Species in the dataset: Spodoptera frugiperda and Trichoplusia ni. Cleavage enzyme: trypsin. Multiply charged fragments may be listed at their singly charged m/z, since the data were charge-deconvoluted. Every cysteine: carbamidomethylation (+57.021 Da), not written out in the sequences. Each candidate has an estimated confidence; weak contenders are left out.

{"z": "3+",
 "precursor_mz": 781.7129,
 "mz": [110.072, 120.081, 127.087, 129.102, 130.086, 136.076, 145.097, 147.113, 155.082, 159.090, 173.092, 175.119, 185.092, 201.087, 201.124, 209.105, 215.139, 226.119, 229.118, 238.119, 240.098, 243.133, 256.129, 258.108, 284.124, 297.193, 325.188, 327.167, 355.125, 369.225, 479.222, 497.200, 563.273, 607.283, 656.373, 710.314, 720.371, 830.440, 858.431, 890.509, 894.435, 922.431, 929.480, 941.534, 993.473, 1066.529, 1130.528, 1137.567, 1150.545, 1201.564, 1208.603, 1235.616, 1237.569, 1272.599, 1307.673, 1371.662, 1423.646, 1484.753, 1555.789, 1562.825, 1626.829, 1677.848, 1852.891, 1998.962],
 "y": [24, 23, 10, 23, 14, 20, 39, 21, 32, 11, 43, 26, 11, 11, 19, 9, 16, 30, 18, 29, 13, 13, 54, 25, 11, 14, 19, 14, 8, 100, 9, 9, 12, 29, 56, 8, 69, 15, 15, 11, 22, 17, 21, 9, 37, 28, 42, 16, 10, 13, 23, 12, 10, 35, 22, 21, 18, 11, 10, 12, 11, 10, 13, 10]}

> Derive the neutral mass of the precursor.
Evaluating 3 × (m/z − 1.00728) gives 2342.117 Da.

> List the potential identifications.
ATTAEQDAAIVAAHASDPLM(+15.99)STR [99%]

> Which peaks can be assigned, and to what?
110.072 H immonium, 145.097 a2, 155.082 b2-H2O, 173.092 b2, 175.119 y1, 256.129 b3-H2O, 258.108 DAA internal, 327.167 b4-H2O, 656.373 y6-CH4SO, 720.371 y6, 858.431 y8-CH4SO, 922.431 y8, 993.473 y9, 1066.529 y10-CH4SO, 1130.528 y10, 1137.567 y11-CH4SO, 1201.564 y11, 1208.603 y12-CH4SO, 1272.599 y12, 1307.673 y13-CH4SO, 1371.662 y13, 1484.753 y14, 1555.789 y15, 1562.825 y16-CH4SO, 1626.829 y16, 1677.848 y17-CH4SO, 1852.891 y18-NH3, 1998.962 y19